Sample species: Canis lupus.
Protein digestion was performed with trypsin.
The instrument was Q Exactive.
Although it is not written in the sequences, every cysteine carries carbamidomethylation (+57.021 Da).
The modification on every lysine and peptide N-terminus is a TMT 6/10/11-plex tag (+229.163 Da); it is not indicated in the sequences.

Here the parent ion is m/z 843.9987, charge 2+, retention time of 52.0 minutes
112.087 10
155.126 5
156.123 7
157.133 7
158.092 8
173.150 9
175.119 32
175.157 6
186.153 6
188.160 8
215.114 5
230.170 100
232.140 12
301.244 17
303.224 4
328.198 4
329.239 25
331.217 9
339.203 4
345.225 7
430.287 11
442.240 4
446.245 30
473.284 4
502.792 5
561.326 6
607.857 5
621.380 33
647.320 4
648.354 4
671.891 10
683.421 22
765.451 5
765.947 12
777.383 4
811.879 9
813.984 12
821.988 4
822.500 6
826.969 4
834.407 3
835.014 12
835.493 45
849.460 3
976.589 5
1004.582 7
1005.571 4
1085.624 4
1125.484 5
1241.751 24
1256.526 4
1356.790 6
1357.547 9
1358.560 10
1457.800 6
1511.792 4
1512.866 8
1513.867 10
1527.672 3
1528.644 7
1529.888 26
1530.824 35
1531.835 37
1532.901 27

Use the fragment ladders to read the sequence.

Precursor at m/z 843.9987 and 2+, hence neutral mass 1685.983 Da.

Start at 19.018 (water plus a proton) and follow the y series from the C-terminus:
y1 175.119: +156.101 = R
y2 232.140: +57.021 = G
y3 345.225: +113.085 = L/I
y4 473.284: +128.059 = Q
y6 683.421: +210.137 = a gap consistent with L/I + P
y? 1241.751: +558.330 = a stretch that the mass alone does not identify
y? 1356.790: +115.039 = D
What remains between the final y ion and the whole peptide (MH+)? 330.20 = T with the terminal +229.16

b ions in order from the N-terminus, measured from a proton (1.007):
b1 331.217: +330.210 = T with the terminal +229.16
b2 446.245: +115.028 = D
b4 647.320: +201.075 = a gap consistent with N + S
b5 1004.582: +357.262 = K(+229.16)
b? 1512.866: +508.284 = a stretch that the mass alone does not identify
From the last b ion to the whole peptide (MH+, less water): 156.11 = R

Putting the steps together: TD(201.075 Da)K(210.137 Da)QLGR. This is not a full sequence. Any L could be I.

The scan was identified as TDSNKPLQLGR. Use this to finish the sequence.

201.075: SN, 201.075 by calculation
210.137: PL, 210.137 by calculation
The whole peptide comes to 1685.983 Da, against 1685.983 measured.

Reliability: secure, 99%
Annotated peaks: immonium R-NH3 = 112.087, y1-NH3 = 158.092, y1 = 175.119, y2-NH3 = 215.114, cleaved tag = 230.170, y2 = 232.140, a1 = 303.224, y3-NH3 = 328.198, b1 = 331.217, internal PLQ = 339.203, y3 = 345.225, b2 = 446.245, y4 = 473.284, b5++ = 502.792, b7++ = 607.857, y9++ = 621.380, b4 = 647.320, b8++ = 671.891, y6 = 683.421, precursor-NH3++ = 835.493, a5 = 976.589, b5 = 1004.582, y9 = 1241.751, y10 = 1356.790, b10 = 1512.866, b10 M+1 = 1513.867